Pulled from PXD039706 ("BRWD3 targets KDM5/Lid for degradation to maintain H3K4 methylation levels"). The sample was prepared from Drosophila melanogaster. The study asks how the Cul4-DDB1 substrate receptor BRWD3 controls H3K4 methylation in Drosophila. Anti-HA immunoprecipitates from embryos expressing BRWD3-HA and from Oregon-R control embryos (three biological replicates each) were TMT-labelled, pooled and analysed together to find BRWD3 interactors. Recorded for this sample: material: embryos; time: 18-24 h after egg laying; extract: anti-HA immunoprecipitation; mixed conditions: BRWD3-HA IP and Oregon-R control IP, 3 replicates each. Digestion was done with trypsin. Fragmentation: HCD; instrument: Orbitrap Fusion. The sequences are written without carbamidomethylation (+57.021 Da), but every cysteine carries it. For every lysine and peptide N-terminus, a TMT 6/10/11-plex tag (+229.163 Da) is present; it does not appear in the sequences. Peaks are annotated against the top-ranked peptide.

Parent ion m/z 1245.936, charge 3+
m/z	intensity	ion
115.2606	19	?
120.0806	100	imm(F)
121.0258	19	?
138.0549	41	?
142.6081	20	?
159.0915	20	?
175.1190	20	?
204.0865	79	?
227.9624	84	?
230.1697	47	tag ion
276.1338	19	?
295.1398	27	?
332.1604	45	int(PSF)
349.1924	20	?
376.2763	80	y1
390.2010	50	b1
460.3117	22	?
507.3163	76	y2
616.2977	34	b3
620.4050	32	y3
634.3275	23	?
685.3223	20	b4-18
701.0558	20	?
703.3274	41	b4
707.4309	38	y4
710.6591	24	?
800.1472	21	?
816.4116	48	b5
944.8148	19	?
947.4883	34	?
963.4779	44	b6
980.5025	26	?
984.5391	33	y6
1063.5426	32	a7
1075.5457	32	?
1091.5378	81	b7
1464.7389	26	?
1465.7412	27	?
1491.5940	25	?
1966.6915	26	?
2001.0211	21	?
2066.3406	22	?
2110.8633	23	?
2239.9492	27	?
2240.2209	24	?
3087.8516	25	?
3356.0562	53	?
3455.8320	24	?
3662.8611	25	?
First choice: CPESLFQPSFLGM[Oxidation]ESCGIHETVYNSIMK
ID confidence: 0.90
Molecular formula: C158[13C]8H257N37[15N]2O50S4; Theoretical neutral mass: 3734.7858 Da; Matched intensity: 46%; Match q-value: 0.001; Observed mass: 3734.786 Da